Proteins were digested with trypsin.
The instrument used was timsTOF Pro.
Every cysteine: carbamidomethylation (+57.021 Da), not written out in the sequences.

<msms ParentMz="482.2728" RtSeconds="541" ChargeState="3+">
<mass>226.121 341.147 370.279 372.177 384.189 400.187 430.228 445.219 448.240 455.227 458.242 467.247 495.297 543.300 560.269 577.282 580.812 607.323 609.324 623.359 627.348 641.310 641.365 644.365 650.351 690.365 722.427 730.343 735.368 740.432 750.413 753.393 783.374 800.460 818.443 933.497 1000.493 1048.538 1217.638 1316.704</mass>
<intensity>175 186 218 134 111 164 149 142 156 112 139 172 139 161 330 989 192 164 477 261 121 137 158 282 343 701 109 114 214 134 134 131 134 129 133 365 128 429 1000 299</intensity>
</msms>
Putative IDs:
1. KVGLND(+14.02)KVEETAK	very weak
2. KVGLNDK(+14.02)VEETAK	very weak
3. KVGLNDKVE(+14.02)ETAK	very weak
Neutral mass: 1443.797 Da
Identified fragments, taking the likeliest candidate:
ion	m/z
y4	448.240
y5	577.282
y8	933.497
y8 2+	467.247
y10 2+	580.812
y11	1217.638
y11 2+	609.324
y12	1316.704
b6	641.365
y4-H2O	430.228
y8-H2O 2+	458.242
b5-NH3	495.297